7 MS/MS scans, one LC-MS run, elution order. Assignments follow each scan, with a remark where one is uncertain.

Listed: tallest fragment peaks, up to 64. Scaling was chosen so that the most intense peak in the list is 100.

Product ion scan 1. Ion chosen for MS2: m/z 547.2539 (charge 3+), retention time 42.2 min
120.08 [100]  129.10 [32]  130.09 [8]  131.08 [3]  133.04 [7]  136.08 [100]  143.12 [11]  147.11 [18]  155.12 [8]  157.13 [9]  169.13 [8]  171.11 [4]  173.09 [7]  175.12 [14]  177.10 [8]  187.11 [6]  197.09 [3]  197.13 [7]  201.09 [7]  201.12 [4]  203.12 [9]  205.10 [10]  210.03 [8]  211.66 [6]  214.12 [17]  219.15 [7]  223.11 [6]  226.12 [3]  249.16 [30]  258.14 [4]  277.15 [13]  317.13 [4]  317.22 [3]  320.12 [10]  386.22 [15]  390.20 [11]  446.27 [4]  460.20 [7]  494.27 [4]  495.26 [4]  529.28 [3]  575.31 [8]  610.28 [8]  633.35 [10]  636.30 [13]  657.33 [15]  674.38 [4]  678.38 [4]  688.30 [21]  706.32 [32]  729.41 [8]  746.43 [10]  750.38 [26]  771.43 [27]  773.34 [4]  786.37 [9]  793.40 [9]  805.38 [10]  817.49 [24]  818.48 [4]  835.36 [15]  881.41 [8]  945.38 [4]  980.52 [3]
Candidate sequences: {"KDDTPMFVC(+57.02)GVNEK": "good, 90%"}
Annotation:
120.08 [100][imm(F)]  129.10 [32][y1-H2O]  130.09 [8][y1-NH3]  131.08 [3][n/a]  133.04 [7][imm(C(cam))]  136.08 [100][n/a]  143.12 [11][n/a]  147.11 [18][y1]  155.12 [8][n/a]  157.13 [9][n/a]  169.13 [8][n/a]  171.11 [4][n/a]  173.09 [7][n/a]  175.12 [14][n/a]  177.10 [8][n/a]  187.11 [6][n/a]  197.09 [3][n/a]  197.13 [7][n/a]  201.09 [7][n/a]  201.12 [4][n/a]  203.12 [9][n/a]  205.10 [10][n/a]  210.03 [8][n/a]  211.66 [6][n/a]  214.12 [17][n/a]  219.15 [7][n/a]  223.11 [6][n/a]  226.12 [3][b2-H2O]  249.16 [30][n/a]  258.14 [4][y2-H2O]  277.15 [13][n/a]  317.13 [4][int VC(+57.02)G]  317.22 [3][n/a]  320.12 [10][n/a]  386.22 [15][n/a]  390.20 [11][y3]  446.27 [4][n/a]  460.20 [7][b4]  494.27 [4][n/a]  495.26 [4][n/a]  529.28 [3][n/a]  575.31 [8][n/a]  610.28 [8][n/a]  633.35 [10][n/a]  636.30 [13][n/a]  657.33 [15][n/a]  674.38 [4][n/a]  678.38 [4][n/a]  688.30 [21][b6]  706.32 [32][y6]  729.41 [8][n/a]  746.43 [10][n/a]  750.38 [26][n/a]  771.43 [27][n/a]  773.34 [4][n/a]  786.37 [9][n/a]  793.40 [9][n/a]  805.38 [10][y7]  817.49 [24][n/a]  818.48 [4][n/a]  835.36 [15][b7]  881.41 [8][n/a]  945.38 [4][n/a]  980.52 [3][n/a]

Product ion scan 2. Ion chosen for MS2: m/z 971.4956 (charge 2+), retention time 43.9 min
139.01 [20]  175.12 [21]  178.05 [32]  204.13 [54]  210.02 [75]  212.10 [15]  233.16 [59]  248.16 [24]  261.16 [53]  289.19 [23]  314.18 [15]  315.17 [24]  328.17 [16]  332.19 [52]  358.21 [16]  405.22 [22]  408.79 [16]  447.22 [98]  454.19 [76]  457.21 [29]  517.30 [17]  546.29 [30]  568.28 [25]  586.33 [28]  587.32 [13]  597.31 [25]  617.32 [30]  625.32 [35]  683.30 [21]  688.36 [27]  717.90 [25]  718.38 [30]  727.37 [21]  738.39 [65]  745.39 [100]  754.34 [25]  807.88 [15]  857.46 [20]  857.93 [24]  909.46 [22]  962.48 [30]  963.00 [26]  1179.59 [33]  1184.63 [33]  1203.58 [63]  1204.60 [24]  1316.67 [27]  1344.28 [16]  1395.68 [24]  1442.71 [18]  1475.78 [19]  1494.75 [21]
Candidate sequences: {"LITC(+57.02)HLGNGSSIAAVDQGK with an M+1 precursor": "firm, 99%"}
Annotation:
139.01 [20][n/a]  175.12 [21][n/a]  178.05 [32][n/a]  204.13 [54][y2]  210.02 [75][n/a]  212.10 [15][n/a]  233.16 [59][n/a]  248.16 [24][n/a]  261.16 [53][n/a]  289.19 [23][n/a]  314.18 [15][y3-H2O]  315.17 [24][y3-NH3]  328.17 [16][n/a]  332.19 [52][y3]  358.21 [16][n/a]  405.22 [22][n/a]  408.79 [16][n/a]  447.22 [98][y4]  454.19 [76][n/a]  457.21 [29][n/a]  517.30 [17][n/a]  546.29 [30][y5]  568.28 [25][n/a]  586.33 [28][n/a]  587.32 [13][n/a]  597.31 [25][a5]  617.32 [30][y6]  625.32 [35][b5]  683.30 [21][n/a]  688.36 [27][y7]  717.90 [25][n/a]  718.38 [30][y15-H2O^2]  727.37 [21][y15^2]  738.39 [65][b6]  745.39 [100][n/a]  754.34 [25][n/a]  807.88 [15][n/a]  857.46 [20][n/a]  857.93 [24][y17^2]  909.46 [22][b8]  962.48 [30][precursor-NH3^2]  963.00 [26][n/a]  1179.59 [33][n/a]  1184.63 [33][n/a]  1203.58 [63][y13]  1204.60 [24][n/a]  1316.67 [27][y14]  1344.28 [16][n/a]  1395.68 [24][b14]  1442.71 [18][n/a]  1475.78 [19][n/a]  1494.75 [21][b15]

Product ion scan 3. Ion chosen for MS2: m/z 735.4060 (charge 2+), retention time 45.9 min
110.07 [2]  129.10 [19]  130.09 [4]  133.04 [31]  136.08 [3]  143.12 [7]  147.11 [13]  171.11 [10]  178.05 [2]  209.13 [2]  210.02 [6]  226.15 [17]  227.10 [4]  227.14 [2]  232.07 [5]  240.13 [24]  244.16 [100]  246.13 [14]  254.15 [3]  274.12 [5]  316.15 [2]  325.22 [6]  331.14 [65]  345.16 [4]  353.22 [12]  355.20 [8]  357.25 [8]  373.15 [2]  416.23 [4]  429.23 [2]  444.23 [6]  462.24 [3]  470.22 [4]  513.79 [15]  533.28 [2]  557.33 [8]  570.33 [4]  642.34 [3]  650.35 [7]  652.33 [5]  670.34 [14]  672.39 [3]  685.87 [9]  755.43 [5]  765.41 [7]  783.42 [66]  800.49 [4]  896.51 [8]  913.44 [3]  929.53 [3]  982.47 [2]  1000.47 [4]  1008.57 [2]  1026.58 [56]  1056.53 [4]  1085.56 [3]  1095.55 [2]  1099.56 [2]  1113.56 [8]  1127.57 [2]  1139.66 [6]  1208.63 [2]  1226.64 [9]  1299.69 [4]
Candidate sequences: {"VAC(+57.02)LPEKDSLLPK": "firm, 99%"}
Annotation:
110.07 [2][n/a]  129.10 [19][y1-H2O]  130.09 [4][y1-NH3]  133.04 [31][imm(C(cam))]  136.08 [3][n/a]  143.12 [7][a2]  147.11 [13][y1]  171.11 [10][b2]  178.05 [2][n/a]  209.13 [2][n/a]  210.02 [6][n/a]  226.15 [17][y2-H2O]  227.10 [4][int PE]  227.14 [2][y2-NH3]  232.07 [5][int AC(+57.02)]  240.13 [24][n/a]  244.16 [100][y2]  246.13 [14][int C(+57.02)L-CO]  254.15 [3][n/a]  274.12 [5][int C(+57.02)L]  316.15 [2][int DSL]  325.22 [6][n/a]  331.14 [65][b3]  345.16 [4][int AC(+57.02)L]  353.22 [12][n/a]  355.20 [8][int PEK]  357.25 [8][y3]  373.15 [2][n/a]  416.23 [4][a4]  429.23 [2][int DSLL]  444.23 [6][b4]  462.24 [3][n/a]  470.22 [4][int PEKD]  513.79 [15][y9^2]  533.28 [2][n/a]  557.33 [8][n/a]  570.33 [4][y10^2]  642.34 [3][n/a]  650.35 [7][y11^2]  652.33 [5][n/a]  670.34 [14][int PEKDSL]  672.39 [3][y6]  685.87 [9][y12^2]  755.43 [5][n/a]  765.41 [7][n/a]  783.42 [66][n/a]  800.49 [4][y7]  896.51 [8][n/a]  913.44 [3][b8]  929.53 [3][y8]  982.47 [2][b9-H2O]  1000.47 [4][b9]  1008.57 [2][y9-H2O]  1026.58 [56][y9]  1056.53 [4][n/a]  1085.56 [3][a10]  1095.55 [2][b10-H2O]  1099.56 [2][n/a]  1113.56 [8][b10]  1127.57 [2][n/a]  1139.66 [6][y10]  1208.63 [2][b11-H2O]  1226.64 [9][b11]  1299.69 [4][y11]

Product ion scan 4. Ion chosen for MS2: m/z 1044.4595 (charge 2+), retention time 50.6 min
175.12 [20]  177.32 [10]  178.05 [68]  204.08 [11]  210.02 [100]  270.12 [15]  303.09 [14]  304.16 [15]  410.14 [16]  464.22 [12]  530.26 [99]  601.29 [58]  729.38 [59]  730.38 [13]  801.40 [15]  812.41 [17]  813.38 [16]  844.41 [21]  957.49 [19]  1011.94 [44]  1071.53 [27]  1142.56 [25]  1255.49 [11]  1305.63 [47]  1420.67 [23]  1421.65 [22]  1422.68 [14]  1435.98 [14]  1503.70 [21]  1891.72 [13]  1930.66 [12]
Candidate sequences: {"GDAEFM(+15.99)DYANIDKAPEER with an M+1 precursor": "firm, 99%"}
Annotation:
175.12 [20][y1]  177.32 [10][n/a]  178.05 [68][n/a]  204.08 [11][n/a]  210.02 [100][n/a]  270.12 [15][n/a]  303.09 [14][n/a]  304.16 [15][y2]  410.14 [16][n/a]  464.22 [12][n/a]  530.26 [99][y4]  601.29 [58][y5]  729.38 [59][y6]  730.38 [13][n/a]  801.40 [15][n/a]  812.41 [17][n/a]  813.38 [16][n/a]  844.41 [21][y7]  957.49 [19][y8]  1011.94 [44][precursor-CH4SO^2]  1071.53 [27][y9]  1142.56 [25][y10]  1255.49 [11][n/a]  1305.63 [47][y11]  1420.67 [23][y12]  1421.65 [22][n/a]  1422.68 [14][n/a]  1435.98 [14][n/a]  1503.70 [21][y13-CH4SO]  1891.72 [13][n/a]  1930.66 [12][n/a]

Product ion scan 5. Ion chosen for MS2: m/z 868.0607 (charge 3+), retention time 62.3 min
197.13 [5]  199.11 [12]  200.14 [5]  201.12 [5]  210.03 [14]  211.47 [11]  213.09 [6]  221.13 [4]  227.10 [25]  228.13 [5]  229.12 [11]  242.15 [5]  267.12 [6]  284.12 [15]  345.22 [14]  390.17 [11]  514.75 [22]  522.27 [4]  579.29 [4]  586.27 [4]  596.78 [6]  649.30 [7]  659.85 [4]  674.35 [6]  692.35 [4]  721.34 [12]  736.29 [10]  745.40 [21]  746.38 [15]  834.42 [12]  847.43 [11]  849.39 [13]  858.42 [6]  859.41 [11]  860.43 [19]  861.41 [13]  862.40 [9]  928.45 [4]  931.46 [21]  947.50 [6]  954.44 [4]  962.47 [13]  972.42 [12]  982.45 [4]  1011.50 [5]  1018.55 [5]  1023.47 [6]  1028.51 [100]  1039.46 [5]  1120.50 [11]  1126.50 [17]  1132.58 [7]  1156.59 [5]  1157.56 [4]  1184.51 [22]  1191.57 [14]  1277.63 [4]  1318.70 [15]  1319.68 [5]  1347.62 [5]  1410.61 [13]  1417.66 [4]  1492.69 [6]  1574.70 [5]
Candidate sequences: {"KYM(+15.99)FPMGTPDPEYPADASQNGIR with an M+1 precursor": "good, 85%", "KYMFPM(+15.99)GTPDPEYPADASQNGIR with an M+1 precursor": "speculative, 5%"}
Too few site-determining ions to place the modification firmly.
Annotation, taking the likeliest candidate:
197.13 [5][n/a]  199.11 [12][int TP]  200.14 [5][n/a]  201.12 [5][n/a]  210.03 [14][n/a]  211.47 [11][n/a]  213.09 [6][int PD]  221.13 [4][n/a]  227.10 [25][int PE]  228.13 [5][n/a]  229.12 [11][n/a]  242.15 [5][n/a]  267.12 [6][n/a]  284.12 [15][int PAD]  345.22 [14][y3]  390.17 [11][int PEY]  514.75 [22][y10^2]  522.27 [4][b4-CH4SO]  579.29 [4][n/a]  586.27 [4][b4]  596.78 [6][n/a]  649.30 [7][n/a]  659.85 [4][n/a]  674.35 [6][y6]  692.35 [4][n/a]  721.34 [12][n/a]  736.29 [10][n/a]  745.40 [21][y7]  746.38 [15][n/a]  834.42 [12][n/a]  847.43 [11][n/a]  849.39 [13][n/a]  858.42 [6][n/a]  859.41 [11][n/a]  860.43 [19][y8]  861.41 [13][n/a]  862.40 [9][n/a]  928.45 [4][n/a]  931.46 [21][y9]  947.50 [6][n/a]  954.44 [4][b8-H2O]  962.47 [13][n/a]  972.42 [12][b8]  982.45 [4][n/a]  1011.50 [5][y10-NH3]  1018.55 [5][n/a]  1023.47 [6][n/a]  1028.51 [100][y10]  1039.46 [5][n/a]  1120.50 [11][b10-CH4SO]  1126.50 [17][n/a]  1132.58 [7][n/a]  1156.59 [5][n/a]  1157.56 [4][n/a]  1184.51 [22][b10]  1191.57 [14][y11]  1277.63 [4][n/a]  1318.70 [15][n/a]  1319.68 [5][n/a]  1347.62 [5][n/a]  1410.61 [13][b12]  1417.66 [4][y13]  1492.69 [6][n/a]  1574.70 [5][n/a]

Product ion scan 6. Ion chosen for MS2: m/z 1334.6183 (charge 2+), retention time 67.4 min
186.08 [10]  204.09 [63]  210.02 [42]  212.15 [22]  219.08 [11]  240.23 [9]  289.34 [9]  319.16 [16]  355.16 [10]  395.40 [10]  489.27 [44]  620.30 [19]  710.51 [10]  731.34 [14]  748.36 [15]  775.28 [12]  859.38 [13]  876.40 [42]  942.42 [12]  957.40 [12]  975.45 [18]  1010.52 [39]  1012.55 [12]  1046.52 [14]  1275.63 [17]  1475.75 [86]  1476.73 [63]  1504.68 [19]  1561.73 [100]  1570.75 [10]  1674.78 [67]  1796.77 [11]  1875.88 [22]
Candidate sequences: {"AM(+15.99)AESDATTVIGGGDSAAAVQQMGLGDK with an M+1 precursor": "good, 90%"}
Annotation:
186.08 [10][n/a]  204.09 [63][n/a]  210.02 [42][n/a]  212.15 [22][n/a]  219.08 [11][b2]  240.23 [9][n/a]  289.34 [9][n/a]  319.16 [16][y3]  355.16 [10][b4-CH4SO]  395.40 [10][n/a]  489.27 [44][y5]  620.30 [19][y6]  710.51 [10][n/a]  731.34 [14][y7-NH3]  748.36 [15][y7]  775.28 [12][b8-H2O]  859.38 [13][y8-NH3]  876.40 [42][n/a]  942.42 [12][n/a]  957.40 [12][n/a]  975.45 [18][n/a]  1010.52 [39][n/a]  1012.55 [12][n/a]  1046.52 [14][y10]  1275.63 [17][y13]  1475.75 [86][n/a]  1476.73 [63][n/a]  1504.68 [19][y16]  1561.73 [100][y17]  1570.75 [10][n/a]  1674.78 [67][y18]  1796.77 [11][n/a]  1875.88 [22][n/a]

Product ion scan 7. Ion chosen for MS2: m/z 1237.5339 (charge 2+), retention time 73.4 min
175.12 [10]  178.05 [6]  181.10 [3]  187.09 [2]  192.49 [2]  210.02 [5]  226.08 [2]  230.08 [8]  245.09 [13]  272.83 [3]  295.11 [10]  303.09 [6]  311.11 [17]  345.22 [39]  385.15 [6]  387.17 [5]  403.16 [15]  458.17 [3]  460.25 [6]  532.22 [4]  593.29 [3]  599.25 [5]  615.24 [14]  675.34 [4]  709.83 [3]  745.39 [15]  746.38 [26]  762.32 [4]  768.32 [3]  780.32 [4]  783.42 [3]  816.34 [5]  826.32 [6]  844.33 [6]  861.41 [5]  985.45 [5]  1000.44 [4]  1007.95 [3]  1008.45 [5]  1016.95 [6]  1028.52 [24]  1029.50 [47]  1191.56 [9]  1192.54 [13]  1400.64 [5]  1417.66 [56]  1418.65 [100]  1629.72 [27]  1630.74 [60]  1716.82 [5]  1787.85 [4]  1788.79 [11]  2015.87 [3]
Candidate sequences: {"YM(+15.99)FPMGTPDPEYPADASQN(+0.98)GIR": "tentative, 55%", "YMFPM(+15.99)GTPDPEYPADASQN(+0.98)GIR": "tentative, 45%"}
Too few site-determining ions to place the modification firmly.
Annotation, taking the likeliest candidate:
175.12 [10][y1]  178.05 [6][n/a]  181.10 [3][n/a]  187.09 [2][n/a]  192.49 [2][n/a]  210.02 [5][n/a]  226.08 [2][n/a]  230.08 [8][n/a]  245.09 [13][n/a]  272.83 [3][n/a]  295.11 [10][int M(+15.99)F]  303.09 [6][n/a]  311.11 [17][b2]  345.22 [39][y3]  385.15 [6][n/a]  387.17 [5][int PMGT]  403.16 [15][n/a]  458.17 [3][b3]  460.25 [6][y4]  532.22 [4][n/a]  593.29 [3][n/a]  599.25 [5][n/a]  615.24 [14][n/a]  675.34 [4][y6]  709.83 [3][y13^2]  745.39 [15][n/a]  746.38 [26][y7]  762.32 [4][n/a]  768.32 [3][n/a]  780.32 [4][n/a]  783.42 [3][n/a]  816.34 [5][a7]  826.32 [6][b7-H2O]  844.33 [6][b7]  861.41 [5][y8]  985.45 [5][n/a]  1000.44 [4][y19-NH3^2]  1007.95 [3][n/a]  1008.45 [5][n/a]  1016.95 [6][n/a]  1028.52 [24][n/a]  1029.50 [47][y10]  1191.56 [9][n/a]  1192.54 [13][n/a]  1400.64 [5][y13-H2O]  1417.66 [56][n/a]  1418.65 [100][y13]  1629.72 [27][n/a]  1630.74 [60][y15]  1716.82 [5][n/a]  1787.85 [4][n/a]  1788.79 [11][y17]  2015.87 [3][n/a]

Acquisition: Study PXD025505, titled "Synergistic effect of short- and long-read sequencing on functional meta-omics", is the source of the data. Proteins co-extracted from frozen feces (Qiagen AllPrep, APP buffer precipitation); 1 µg run into one SDS gel band, in-gel reduction, alkylation and trypsin digestion; nanoLC-MS/MS with a 120 min gradient on a Q Exactive HF, data-dependent top-10. The protein sample was treated with trypsin for digestion. Analysis was carried out on Q Exactive HF.